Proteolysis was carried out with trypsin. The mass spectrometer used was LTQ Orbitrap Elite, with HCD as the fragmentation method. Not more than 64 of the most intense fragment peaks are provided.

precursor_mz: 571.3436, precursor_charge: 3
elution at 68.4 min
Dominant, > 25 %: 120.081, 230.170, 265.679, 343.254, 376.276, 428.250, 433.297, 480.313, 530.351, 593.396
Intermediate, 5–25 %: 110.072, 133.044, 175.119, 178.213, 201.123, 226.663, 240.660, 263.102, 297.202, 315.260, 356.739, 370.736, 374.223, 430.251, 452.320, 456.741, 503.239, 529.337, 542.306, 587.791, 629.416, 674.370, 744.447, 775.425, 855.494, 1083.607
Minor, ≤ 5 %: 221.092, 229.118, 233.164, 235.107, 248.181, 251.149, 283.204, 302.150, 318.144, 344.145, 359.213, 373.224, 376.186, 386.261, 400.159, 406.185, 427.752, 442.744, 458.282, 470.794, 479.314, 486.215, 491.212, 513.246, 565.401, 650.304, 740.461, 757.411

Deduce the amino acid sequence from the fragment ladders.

The precursor at m/z 571.3436, charge 3+, has a neutral mass of 1711.009 Da.

We read the y series from the C-terminus, starting from water plus a proton (19.018):
y1 376.276: +357.258 = K(+229.16)
y2 433.297: +57.021 = G
y3 530.351: +97.054 = P
y4 629.416: +99.065 = V
y5 744.447: +115.031 = D
Beyond the last y ion, up to the whole peptide (MH+): 967.57 = an unread stretch

From the N-terminus, the b series, with one proton (1.007) as its origin:
b1 343.254: +342.247 = L/I with the terminal +229.16
b2 480.313: +137.059 = H
b3 593.396: +113.083 = L/I
b4 740.461: +147.065 = F
b5 855.494: +115.033 = D
b7 1083.607: +228.113 = a mass that would fit D + L/I, or E + V, or M + P

Given the precursor mass, the b ion at 855.494 and the y ion at 744.447 break bonds that are 113.08 apart: L/I

The matched peptide reads [TMT6plex]-IHLFDIDVPGK[TMT6plex] and has a calculated mass of 1711.007 Da. The masses do not tell L from I, so that choice is not read from the ladders.

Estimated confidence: high, 99%
Fragment ions: y3 (530.351); b2 (480.313); b5++ (428.250); imm(F) (120.081); y2 (433.297); intact tag (230.170); y1 (376.276); b3 (593.396); b1 (343.254); y3++ (265.679); imm(H) (110.072); b5 (855.494); b3++ (297.202); b7++ (542.306); b2++ (240.660); b7 (1083.607); a1 (315.260); a2 (452.320); int(DI-CO) (201.123); y4 (629.416); b4++ (370.736); y5 (744.447); int(FD) (263.102); int(DI) (229.118); a3 (565.401); int(DID) (344.145); b4 (740.461); int(HL) (251.149); int(HLFD) (513.246); int(FDID) (491.212); int(LFD) (376.186); int(FD-CO) (235.107)